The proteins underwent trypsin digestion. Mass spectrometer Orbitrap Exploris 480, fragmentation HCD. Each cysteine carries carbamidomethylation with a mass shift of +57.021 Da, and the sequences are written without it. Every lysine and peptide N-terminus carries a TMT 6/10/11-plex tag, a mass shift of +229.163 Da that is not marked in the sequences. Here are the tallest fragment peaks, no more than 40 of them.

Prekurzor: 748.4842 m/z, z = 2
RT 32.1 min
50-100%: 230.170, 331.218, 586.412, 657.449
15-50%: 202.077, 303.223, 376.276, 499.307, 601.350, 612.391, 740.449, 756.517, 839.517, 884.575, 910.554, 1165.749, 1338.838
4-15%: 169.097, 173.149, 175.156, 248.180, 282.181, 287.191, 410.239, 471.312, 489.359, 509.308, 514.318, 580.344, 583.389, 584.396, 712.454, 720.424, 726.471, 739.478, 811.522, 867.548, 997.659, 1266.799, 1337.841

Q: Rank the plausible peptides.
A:
  TPALQVAPIK	0.99

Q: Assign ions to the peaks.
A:
internal PA	169.097
intact tag	230.170
internal PAL	282.181
a1	303.223
b1	331.218
y1	376.276
internal PALQ	410.239
a3	471.312
y2	489.359
b3	499.307
internal PALQV	509.308
internal PALQVA	580.344
a4	584.396
y3	586.412
b4	612.391
y4	657.449
a5	712.454
precursor-H2O++	739.478
b5	740.449
y5	756.517
a6	811.522
b6	839.517
y6-NH3	867.548
y6	884.575
b7	910.554
y7	997.659
y9	1165.749